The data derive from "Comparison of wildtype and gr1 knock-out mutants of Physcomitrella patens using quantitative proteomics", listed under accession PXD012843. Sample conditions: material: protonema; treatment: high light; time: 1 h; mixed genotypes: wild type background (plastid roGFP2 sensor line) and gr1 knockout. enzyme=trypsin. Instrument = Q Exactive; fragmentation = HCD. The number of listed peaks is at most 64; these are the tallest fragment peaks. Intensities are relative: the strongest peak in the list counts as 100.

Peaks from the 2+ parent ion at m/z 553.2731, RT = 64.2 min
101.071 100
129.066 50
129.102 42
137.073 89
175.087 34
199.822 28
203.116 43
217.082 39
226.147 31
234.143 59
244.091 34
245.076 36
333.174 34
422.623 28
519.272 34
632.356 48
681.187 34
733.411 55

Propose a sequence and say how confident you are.
#1 GADETLEGVSK (confident, 99%)

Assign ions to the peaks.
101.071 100 a2
129.066 50 b2
129.102 42 y1-18
137.073 89 unknown
175.087 34 unknown
199.822 28 unknown
203.116 43 unknown
217.082 39 int. DE-28
226.147 31 unknown
234.143 59 y2
244.091 34 b3
245.076 36 int. DE
333.174 34 unknown
422.623 28 unknown
519.272 34 y5
632.356 48 y6
681.187 34 unknown
733.411 55 y7